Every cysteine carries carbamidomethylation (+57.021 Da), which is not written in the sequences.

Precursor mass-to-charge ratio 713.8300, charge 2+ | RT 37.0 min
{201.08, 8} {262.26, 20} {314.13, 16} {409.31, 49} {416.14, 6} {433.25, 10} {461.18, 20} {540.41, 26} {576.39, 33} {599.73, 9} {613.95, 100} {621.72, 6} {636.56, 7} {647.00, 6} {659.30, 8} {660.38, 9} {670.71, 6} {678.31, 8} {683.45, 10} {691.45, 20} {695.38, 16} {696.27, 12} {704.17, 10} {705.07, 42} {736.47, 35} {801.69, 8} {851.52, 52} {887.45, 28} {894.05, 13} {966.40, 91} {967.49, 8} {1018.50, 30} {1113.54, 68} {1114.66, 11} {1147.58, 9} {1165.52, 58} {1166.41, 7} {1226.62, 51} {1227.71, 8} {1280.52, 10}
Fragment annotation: y2+ = 262.26 | y3+ = 409.31 | y4+ = 540.41 | y6+ = 736.47 | y7+ = 851.52 | y8+ = 966.40 | y9+ = 1113.54 | y10+ = 1226.62 | y10++ = 613.95 | y11++ = 678.31 | b2+ = 201.08 | b3+ = 314.13 | b4+ = 461.18 | b5+ = 576.39 | b6+ = 691.45 | b8+ = 887.45 | b9+ = 1018.50 | b10+ = 1165.52 | b11+ = 1280.52 | b10-H2O+ = 1147.58 | a4+ = 433.25 | prec-H2O++ = 705.07 | y8+ iso1 = 967.49 | y9+ iso1 = 1114.66 | b10+ iso1 = 1166.41 | y10+ iso1 = 1227.71
Match: AELFDDPVMFDK
Confidence: 0.99
Modified residues: none; Precursor neutral mass: 1425.645 Da; Residues the ladder does not order: P7-V8

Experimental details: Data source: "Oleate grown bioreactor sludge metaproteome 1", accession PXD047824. Conditions of this sample: organism: bioreactor sludge microbial community; material: anaerobic bioreactor sludge; treatment: oleate (C18:1); medium: oleate; extract: SDS-PAGE gel fraction, trypsin digest; method: nanoLC-MS/MS, LTQ-Orbitrap. The digesting enzyme was trypsin. Fragmentation was carried out by CID. Fragment masses are of low resolution, good to about 0.5 m/z.